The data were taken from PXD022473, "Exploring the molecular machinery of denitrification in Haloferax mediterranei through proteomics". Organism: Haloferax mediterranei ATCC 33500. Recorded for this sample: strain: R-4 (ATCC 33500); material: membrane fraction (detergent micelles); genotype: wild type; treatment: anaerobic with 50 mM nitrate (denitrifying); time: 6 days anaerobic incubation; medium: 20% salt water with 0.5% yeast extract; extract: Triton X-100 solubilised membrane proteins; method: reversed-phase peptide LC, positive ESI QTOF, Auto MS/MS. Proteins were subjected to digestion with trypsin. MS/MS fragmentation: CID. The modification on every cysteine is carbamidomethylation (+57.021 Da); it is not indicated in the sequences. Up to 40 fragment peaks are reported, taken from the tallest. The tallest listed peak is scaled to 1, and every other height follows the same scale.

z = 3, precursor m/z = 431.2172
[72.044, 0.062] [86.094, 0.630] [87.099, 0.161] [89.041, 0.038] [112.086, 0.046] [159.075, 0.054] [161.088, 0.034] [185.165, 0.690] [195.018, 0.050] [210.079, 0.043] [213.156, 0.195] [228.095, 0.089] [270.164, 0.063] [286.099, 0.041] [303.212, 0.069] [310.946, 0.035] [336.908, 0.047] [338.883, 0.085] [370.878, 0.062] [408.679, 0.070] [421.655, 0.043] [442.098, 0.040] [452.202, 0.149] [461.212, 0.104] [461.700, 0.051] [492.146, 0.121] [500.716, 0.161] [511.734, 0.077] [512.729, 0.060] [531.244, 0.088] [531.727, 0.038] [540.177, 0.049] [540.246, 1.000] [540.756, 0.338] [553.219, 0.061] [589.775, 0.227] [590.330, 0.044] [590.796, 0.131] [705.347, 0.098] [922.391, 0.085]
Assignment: LVGTSEDTADKR, fairly high
Molecular formula: C52H90N16O22; Precursor mass error: -9.1 ppm; Matched intensity: 63%; Backbone bonds with an ion: 7 of 11; Observed mass: 1290.630 Da
Ions assigned: imm. L/I = 86.094, imm. R-17 = 112.086, int(GT) = 159.075, a(2) = 185.165, b(2) = 213.156, y(2) = 303.212, y(8)-18^2+ = 452.202, y(8)^2+ = 461.212, y(9)^2+ = 511.734, y(10)-18^2+ = 531.244, y(10)-17^2+ = 531.727, y(10)^2+ = 540.246, y(11)^2+ = 589.775, y(5) = 590.330, y(6) = 705.347